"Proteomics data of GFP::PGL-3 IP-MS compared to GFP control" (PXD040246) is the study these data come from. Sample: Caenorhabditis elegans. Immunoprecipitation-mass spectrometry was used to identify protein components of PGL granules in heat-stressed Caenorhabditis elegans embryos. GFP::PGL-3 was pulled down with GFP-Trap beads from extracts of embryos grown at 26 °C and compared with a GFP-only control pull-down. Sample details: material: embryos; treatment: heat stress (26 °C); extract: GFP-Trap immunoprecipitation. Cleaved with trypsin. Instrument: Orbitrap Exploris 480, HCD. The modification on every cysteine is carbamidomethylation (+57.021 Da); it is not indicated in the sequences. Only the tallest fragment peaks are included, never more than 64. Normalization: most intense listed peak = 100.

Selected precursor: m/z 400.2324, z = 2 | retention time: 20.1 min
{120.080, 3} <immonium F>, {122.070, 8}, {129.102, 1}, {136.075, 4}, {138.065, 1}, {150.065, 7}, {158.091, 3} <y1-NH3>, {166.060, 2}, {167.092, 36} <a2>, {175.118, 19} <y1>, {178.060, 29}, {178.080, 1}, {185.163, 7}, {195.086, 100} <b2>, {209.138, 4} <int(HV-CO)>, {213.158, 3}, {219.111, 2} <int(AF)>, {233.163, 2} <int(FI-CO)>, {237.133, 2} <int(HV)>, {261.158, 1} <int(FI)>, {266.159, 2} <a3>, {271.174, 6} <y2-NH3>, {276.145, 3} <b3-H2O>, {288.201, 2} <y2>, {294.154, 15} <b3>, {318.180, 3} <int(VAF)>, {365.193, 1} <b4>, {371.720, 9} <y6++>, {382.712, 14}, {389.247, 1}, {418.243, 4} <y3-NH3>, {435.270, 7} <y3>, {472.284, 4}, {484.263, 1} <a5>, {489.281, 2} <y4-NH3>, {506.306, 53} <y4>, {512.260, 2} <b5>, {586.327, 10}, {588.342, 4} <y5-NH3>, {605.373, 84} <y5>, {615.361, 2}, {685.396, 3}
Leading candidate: GHVAFIR, probability 99%
Calculated mass: 798.4501 Da
Error: +0.2 ppm
Intensity explained: 79%
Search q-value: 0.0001
Source protein: Small ribosomal subunit protein eS26 (rps-26, O45499)
Residues: 16-22
Observed mass: 798.450 Da
Order taken from the database: none